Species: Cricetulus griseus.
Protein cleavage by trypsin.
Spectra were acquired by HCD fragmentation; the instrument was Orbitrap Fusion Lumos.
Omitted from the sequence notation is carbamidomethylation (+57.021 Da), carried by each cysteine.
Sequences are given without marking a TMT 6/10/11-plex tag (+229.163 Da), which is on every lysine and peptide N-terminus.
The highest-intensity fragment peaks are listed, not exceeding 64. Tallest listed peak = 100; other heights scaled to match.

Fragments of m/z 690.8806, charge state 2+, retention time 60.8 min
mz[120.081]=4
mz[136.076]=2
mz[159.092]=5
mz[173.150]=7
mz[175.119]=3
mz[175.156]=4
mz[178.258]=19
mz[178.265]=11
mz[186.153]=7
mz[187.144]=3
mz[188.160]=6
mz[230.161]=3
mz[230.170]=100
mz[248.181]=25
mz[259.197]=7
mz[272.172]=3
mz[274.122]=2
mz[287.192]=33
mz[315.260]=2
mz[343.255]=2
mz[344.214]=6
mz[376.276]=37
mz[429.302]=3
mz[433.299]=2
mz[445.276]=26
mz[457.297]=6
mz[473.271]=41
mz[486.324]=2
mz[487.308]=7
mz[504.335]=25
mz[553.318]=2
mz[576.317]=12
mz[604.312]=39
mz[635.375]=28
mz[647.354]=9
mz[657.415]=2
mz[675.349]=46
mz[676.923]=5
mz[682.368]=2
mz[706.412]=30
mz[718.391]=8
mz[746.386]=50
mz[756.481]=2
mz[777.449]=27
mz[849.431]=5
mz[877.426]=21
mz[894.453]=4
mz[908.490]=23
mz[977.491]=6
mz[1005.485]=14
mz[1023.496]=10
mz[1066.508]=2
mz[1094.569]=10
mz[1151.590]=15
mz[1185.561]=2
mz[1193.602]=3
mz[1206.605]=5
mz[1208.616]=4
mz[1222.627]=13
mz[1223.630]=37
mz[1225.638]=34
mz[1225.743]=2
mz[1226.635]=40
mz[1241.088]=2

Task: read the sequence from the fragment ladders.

Taking the precursor at m/z 690.8806 with its charge of 2+, we get a neutral mass of 1379.747 Da.

Series: y; read from: C-terminus; start: water plus a proton (19.018):
y1 376.276: +357.258 = K(+229.16)
y2 504.335: +128.059 = Q
y3 635.375: +131.040 = M
y4 706.412: +71.037 = A
y5 777.449: +71.037 = A
y6 908.490: +131.041 = M
y7 1094.569: +186.079 = W
Delta mass, final y ion to intact peptide (MH+): 286.18 = G with the terminal +229.16

Take a proton (1.007) as the start and read the b series from the N-terminus:
b1 287.192: +286.185 = G with the terminal +229.16
b2 473.271: +186.079 = W
b3 604.312: +131.041 = M
b4 675.349: +71.037 = A
b5 746.386: +71.037 = A
b6 877.426: +131.040 = M
b7 1005.485: +128.059 = Q
Subtracting water and the last b ion from MH+: 357.26 = K(+229.16)

The peptide matched here is GWMAAMQK; its mass is calculated as 1379.746 Da.

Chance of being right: 99%
Peak labels: y1+ +K 376.276, y2+ +Q 504.335, y3+ +M 635.375, y4+ +A 706.412, y5+ +A 777.449, y6+ +M 908.490, y7+ +W 1094.569, b1+ +G 287.192, b2+ +W 473.271, b3+ +M 604.312, b4+ +A 675.349, b5+ +A 746.386, b6+ +M 877.426, b7+ +Q 1005.485, y2-H2O+ 486.324, y2-NH3+ 487.308, a1+ 259.197, a2+ 445.276, a3+ 576.317, a4+ 647.354, a5+ 718.391, a6+ 849.431, a7+ 977.491, precursor-NH3++ 682.368, int(MAA) 274.122, immonium W 159.092, whole tag 230.170